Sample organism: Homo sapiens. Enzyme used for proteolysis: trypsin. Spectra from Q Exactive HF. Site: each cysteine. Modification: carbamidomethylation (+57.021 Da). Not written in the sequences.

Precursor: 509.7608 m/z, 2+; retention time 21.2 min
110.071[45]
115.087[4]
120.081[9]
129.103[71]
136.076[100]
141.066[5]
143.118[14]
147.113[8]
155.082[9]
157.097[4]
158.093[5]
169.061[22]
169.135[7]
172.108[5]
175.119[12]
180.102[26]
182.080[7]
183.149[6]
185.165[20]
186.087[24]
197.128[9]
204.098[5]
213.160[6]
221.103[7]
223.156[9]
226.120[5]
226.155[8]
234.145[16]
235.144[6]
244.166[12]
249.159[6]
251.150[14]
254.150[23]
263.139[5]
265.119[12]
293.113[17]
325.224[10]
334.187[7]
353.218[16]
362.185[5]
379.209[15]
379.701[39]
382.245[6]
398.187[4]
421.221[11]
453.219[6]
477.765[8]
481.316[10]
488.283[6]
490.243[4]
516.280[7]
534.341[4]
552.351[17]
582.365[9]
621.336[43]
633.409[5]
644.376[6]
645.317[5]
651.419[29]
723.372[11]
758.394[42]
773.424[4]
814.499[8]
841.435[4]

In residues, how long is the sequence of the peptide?
Its length is 8 residues.

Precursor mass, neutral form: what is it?
Multiplying (m/z − 1.00728) by 2 gives a neutral mass of 1017.507 Da.

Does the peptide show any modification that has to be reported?
Yes. Modification(s): oxidation on M2.

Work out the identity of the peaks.
110.07 is imm H, 120.08 is imm F, 158.09 is y1-NH3, 175.12 is y1, 197.13 is b2-CH4SO, 334.19 is b3-CH4SO, 362.19 is y3-NH3, 379.21 is y3, 379.70 is y6^2, 398.19 is b3, 421.22 is y7-CH4SO^2, 453.22 is y7^2, 477.77 is precursor-CH4SO^2, 490.24 is y4-H2O, 621.34 is y5, 758.39 is y6, 841.44 is y7-CH4SO

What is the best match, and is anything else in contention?
1. LM(+15.99)HLEFGR 99%

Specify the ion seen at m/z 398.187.
Ion b3 is the peak at m/z 398.187: the first 3 residues (LMH), charge 1+.

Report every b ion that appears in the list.
b3.

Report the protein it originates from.
Collagen alpha-3(VI) chain (COL6A3, P12111), residues 1991 to 1998.